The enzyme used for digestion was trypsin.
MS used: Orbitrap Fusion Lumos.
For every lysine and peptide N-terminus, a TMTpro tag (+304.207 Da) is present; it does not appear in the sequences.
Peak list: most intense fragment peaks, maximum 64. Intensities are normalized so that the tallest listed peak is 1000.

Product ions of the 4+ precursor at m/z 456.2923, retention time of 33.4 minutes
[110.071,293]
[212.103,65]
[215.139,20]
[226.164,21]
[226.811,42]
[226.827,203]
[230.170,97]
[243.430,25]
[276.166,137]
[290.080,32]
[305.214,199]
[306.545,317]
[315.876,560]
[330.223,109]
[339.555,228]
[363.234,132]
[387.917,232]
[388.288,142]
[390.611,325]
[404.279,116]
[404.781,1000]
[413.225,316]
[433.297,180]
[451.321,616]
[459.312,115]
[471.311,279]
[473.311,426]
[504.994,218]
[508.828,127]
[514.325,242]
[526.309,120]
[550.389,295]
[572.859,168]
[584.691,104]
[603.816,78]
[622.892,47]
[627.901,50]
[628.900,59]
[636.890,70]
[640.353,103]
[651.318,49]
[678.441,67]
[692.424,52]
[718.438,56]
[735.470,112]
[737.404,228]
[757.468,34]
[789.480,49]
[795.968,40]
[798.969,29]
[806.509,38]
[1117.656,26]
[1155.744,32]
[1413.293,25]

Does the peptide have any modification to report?
Modifications to report: none.

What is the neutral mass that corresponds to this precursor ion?
1821.140 Da; that is (m/z − 1.00728) times 4.

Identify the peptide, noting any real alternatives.
- AKHAAGQVK (firm)

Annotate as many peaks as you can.
m/z 110.071: imm. H
m/z 226.164: y1++
m/z 305.214: intact tag
m/z 315.876: b3+++
m/z 339.555: b4+++
m/z 363.234: b5+++
m/z 404.781: b2++
m/z 451.321: y1
m/z 473.311: b3++
m/z 508.828: b4++
m/z 550.389: y2
m/z 572.859: b6++
m/z 636.890: b7++
m/z 678.441: y3
m/z 718.438: y4-NH3
m/z 735.470: y4
m/z 789.480: y5-NH3
m/z 806.509: y5

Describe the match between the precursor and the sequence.
Calculated m/z: 456.2924; error: -0.3 ppm.